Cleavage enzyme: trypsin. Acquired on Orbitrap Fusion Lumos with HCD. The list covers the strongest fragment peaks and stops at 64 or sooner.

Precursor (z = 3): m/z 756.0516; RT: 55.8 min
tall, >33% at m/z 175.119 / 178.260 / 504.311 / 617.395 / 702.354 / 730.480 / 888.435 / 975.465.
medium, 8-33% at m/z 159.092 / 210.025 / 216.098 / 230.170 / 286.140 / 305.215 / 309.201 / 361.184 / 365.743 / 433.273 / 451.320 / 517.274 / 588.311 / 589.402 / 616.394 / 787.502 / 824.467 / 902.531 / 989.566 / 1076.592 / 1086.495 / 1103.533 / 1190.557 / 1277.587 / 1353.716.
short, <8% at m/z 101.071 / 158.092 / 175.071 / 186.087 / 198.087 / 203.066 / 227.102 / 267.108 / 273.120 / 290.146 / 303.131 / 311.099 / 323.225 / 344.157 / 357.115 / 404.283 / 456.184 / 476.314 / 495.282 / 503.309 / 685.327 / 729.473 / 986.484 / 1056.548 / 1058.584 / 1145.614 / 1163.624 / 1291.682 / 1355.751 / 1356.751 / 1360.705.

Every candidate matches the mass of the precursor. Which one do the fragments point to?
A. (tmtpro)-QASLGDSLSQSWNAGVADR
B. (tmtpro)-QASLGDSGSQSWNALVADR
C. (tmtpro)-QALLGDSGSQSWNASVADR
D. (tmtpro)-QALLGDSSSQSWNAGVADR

The answer is (tmtpro)-QALLGDSSSQSWNAGVADR, option D. The counts of b and y ions that match are 15 for A, 5 for B, 11 for C and 21 for D.

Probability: 0.99
Peak annotations: 175.119 (y1), 290.146 (y2), 361.184 (y3), 517.274 (y5), 588.311 (y6), 702.354 (y7), 888.435 (y8), 975.465 (y9), 1103.533 (y10), 1190.557 (y11), 1277.587 (y12), 433.273 (b1), 504.311 (b2), 617.395 (b3), 730.480 (b4), 787.502 (b5), 902.531 (b6), 989.566 (b7), 1076.592 (b8), 1163.624 (b9), 1291.682 (b10), 158.092 (y1-17), 273.120 (y2-17), 344.157 (y3-17), 685.327 (y7-17), 1086.495 (y10-17), 1058.584 (b8-18), 1145.614 (b9-18), 1360.705 (b11-18), 476.314 (a2), 589.402 (a3), 175.071 (SS internal), 186.087 (NA internal), 198.087 (SQ-18 internal), 203.066 (DS internal), 216.098 (SQ internal), 286.140 (LGD internal), 303.131 (SSQ internal), 101.071 (Q immonium), 159.092 (W immonium), 305.215 (intact tag)